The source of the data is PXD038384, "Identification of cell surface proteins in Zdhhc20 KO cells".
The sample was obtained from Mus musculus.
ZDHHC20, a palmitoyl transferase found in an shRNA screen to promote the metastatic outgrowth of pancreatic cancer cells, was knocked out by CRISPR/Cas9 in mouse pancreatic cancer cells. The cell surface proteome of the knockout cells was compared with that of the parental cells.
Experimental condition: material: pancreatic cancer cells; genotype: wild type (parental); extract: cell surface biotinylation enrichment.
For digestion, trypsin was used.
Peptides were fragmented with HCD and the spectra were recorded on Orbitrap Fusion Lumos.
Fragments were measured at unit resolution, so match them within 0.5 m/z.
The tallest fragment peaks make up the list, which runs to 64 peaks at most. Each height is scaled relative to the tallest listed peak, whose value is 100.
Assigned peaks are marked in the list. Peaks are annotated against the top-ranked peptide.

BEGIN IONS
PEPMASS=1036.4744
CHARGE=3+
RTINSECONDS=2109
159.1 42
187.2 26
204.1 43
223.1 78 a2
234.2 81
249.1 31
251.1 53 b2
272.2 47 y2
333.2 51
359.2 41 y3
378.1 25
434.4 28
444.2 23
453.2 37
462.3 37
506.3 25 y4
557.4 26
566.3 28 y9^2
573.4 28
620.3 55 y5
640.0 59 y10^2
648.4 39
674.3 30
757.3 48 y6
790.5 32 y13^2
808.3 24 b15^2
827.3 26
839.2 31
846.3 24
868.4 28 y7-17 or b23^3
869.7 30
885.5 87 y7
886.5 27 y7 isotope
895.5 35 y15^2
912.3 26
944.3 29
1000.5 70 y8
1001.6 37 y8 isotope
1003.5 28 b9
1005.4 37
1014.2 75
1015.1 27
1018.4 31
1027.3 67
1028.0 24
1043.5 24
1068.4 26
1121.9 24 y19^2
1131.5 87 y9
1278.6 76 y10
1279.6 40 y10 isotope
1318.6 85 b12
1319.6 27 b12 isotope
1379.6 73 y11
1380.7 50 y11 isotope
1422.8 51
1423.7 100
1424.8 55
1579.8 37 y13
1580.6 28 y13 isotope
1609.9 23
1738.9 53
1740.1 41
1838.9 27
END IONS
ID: SYADQSTLHAEDPLSLTFMDQHNFSPR (prob. 0.99)
Chemical formula: C135H199N37O46S; Error: -2.5 ppm; Intensity explained: 49%; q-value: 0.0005; Precursor neutral mass: 3106.401 Da